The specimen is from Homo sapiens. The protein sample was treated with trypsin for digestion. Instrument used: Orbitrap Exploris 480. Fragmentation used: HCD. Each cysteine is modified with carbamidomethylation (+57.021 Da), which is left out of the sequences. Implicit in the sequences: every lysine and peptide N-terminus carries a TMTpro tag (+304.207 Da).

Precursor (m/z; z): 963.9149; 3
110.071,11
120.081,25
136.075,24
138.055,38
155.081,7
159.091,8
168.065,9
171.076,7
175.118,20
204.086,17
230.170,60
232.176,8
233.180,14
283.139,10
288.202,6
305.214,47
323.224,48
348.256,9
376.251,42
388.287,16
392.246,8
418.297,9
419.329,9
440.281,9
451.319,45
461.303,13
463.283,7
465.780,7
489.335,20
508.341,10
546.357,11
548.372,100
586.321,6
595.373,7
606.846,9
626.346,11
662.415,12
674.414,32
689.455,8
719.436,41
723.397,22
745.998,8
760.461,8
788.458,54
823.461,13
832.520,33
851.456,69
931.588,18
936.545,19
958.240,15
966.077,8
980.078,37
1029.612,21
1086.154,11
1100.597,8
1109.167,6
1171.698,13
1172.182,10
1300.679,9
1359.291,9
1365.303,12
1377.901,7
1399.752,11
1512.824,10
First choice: no confident match